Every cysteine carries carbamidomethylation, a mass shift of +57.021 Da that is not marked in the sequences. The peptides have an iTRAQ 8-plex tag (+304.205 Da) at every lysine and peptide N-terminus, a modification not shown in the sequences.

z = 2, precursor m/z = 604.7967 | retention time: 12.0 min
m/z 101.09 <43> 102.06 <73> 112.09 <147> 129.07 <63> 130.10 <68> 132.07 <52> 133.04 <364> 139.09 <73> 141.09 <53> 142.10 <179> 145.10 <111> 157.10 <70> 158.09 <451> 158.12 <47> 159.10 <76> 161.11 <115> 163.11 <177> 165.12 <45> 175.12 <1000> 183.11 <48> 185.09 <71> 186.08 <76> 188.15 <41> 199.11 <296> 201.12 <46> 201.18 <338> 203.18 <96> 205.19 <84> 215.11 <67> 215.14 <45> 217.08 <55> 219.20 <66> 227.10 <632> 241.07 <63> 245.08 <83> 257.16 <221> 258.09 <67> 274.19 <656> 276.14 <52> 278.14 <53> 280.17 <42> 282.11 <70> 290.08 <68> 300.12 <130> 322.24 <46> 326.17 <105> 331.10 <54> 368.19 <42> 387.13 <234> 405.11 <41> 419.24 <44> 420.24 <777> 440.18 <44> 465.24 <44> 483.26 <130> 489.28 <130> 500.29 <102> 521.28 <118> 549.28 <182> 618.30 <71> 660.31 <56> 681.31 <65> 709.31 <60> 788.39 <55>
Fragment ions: y(1) +R 175.12 | y(2) +V 274.19 | y(4) +PE 500.29 | y(5) +C 660.31 | b(1) +D 420.24 | b(2) +E 549.28 | b(3) +C 709.31 | y(1)-NH3 158.09 | y(2)-NH3 257.16 | y(4)-NH3 483.26 | a(2) 521.28 | a(3) 681.31 | int PE-CO 199.11 | int PE 227.10 | int CP 258.09 | int EC 290.08 | int PEV 326.17 | int ECP 387.13 | imm E 102.06 | imm R-NH3 112.09 | imm C(cam) 133.04
Leading candidate: DECPEVR [almost certain]
Mods: only the fixed ones | Formula: C42[13C]7H81N14[15N]O18S | Error: -1.8 ppm | Share of listed intensity explained: 64% | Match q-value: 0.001

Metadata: The analysed material came from Rattus rattus. Recorded for this sample: material: INS-1E insulinoma cells; strain: INS-1E. Digestion of the proteins employed trypsin. MS2 spectra: HCD, acquired on LTQ Orbitrap Velos.